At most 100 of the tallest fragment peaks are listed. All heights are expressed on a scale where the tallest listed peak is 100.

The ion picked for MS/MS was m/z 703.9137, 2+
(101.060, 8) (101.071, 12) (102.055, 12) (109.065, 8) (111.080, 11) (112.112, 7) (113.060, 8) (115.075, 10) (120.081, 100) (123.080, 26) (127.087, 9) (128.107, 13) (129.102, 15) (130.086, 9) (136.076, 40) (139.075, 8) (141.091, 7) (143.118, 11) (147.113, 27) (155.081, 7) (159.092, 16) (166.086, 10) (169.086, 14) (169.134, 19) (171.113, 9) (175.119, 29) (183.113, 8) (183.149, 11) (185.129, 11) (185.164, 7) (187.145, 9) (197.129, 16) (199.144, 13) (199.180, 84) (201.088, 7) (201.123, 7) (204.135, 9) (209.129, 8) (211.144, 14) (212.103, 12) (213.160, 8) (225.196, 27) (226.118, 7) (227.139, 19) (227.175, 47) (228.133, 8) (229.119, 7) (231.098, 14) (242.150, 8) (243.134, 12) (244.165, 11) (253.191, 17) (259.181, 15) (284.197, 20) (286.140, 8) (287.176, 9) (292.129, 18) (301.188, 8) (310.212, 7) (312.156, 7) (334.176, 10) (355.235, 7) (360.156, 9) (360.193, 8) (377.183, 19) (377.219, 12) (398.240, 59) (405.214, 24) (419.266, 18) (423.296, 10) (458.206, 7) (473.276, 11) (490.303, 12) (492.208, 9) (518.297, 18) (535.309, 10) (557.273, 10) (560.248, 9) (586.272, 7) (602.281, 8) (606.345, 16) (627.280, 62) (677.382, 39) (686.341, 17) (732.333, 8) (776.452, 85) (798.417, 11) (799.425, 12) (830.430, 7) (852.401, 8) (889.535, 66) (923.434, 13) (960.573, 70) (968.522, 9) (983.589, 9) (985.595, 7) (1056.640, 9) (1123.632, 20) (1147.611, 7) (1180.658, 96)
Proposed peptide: LLGYAIVAASTTVK
Confidence: confident, 99%
Molecular formula: C65H111N15O19; Monoisotopic mass: 1405.8181 Da; Precursor error: -3.7 ppm; Cleavages seen: 9 of 13; Measured neutral mass: 1405.813 Da; Residues whose order the peaks leave open: S10-V13
Annotated peaks: 147.113: y1, 535.309: y5, 606.345: y6, 677.382: y7, 776.452: y8, 889.535: y9, 960.573: y10, 1123.632: y11, 1180.658: y12, 227.175: b2, 284.197: b3, 518.297: b5, 129.102: y1-H2O, 130.086: y1-NH3, 199.180: a2, 490.303: a5, 242.150: internal VAA, 292.129: internal GYA, 334.176: internal LGY, 355.235: internal AIVA, 405.214: internal LGYA, 136.076: Imm-Y

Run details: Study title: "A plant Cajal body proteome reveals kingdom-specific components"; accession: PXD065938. organism=Nicotiana benthamiana. Recorded for this sample: material: leaf nuclear fractions and isolated Cajal bodies; extract: fluorescence-activated sorted nuclei and particles, crosslink reversed; method: label-free, Orbitrap Exploris 480, top20 HCD; pooled peak list. Enzyme used for proteolysis: trypsin. Where isotope peaks gave a fragment's charge, it was converted to its singly charged m/z.